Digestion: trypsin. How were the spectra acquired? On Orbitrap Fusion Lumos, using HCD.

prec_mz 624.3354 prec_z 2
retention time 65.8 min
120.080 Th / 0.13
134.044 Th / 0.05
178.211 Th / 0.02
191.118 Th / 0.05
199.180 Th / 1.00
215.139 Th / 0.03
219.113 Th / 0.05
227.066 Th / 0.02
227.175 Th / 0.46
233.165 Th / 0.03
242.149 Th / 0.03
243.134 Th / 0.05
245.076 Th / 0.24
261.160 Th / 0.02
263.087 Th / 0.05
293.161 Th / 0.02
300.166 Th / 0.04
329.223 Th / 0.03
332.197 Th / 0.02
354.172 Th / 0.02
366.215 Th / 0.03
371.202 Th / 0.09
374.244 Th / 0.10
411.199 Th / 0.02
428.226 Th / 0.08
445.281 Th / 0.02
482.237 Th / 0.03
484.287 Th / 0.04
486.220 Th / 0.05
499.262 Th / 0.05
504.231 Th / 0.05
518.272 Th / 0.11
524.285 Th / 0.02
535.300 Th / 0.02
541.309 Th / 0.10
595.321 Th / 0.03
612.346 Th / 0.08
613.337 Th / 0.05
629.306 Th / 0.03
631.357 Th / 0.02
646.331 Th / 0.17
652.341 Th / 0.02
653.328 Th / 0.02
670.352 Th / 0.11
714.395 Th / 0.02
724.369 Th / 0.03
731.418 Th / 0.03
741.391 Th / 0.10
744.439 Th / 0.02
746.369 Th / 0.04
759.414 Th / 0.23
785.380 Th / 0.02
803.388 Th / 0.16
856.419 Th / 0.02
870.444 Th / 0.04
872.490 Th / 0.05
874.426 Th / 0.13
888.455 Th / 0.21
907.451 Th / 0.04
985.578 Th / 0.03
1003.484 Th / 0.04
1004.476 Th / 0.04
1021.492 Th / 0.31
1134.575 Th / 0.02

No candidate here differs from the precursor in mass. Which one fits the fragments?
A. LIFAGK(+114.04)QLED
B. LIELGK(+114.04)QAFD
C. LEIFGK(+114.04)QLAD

A, i.e. LIFAGK(+114.04)QLED. Matched b and y ions per candidate: 14 for A, 5 for B and 3 for C.

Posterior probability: 99%
Interpreted peaks:
199.180: a2
227.175: b2
1021.492: y8
245.076: y2-H2O
803.388: y6
874.426: y7
120.080: imm(F)
518.272: internal FAGK(+114.04)
374.244: b3
541.309: internal GK(+114.04)QL
371.202: internal K(+114.04)Q
428.226: internal GK(+114.04)Q
219.113: internal FA
504.231: y4
191.118: internal FA-CO
243.134: internal LE
872.490: b7
499.262: internal AGK(+114.04)Q
263.087: y2
486.220: y4-H2O
134.044: y1
746.369: y5
484.287: b5-H2O
1004.476: y8-NH3
1003.484: y8-H2O
300.166: internal GK(+114.04)
985.578: b8
215.139: internal LE-CO
242.149: internal QL
233.165: internal IF-CO
332.197: internal IFA
744.439: b6
261.160: internal IF
785.380: y6-H2O
445.281: b4
856.419: y7-H2O
1134.575: y9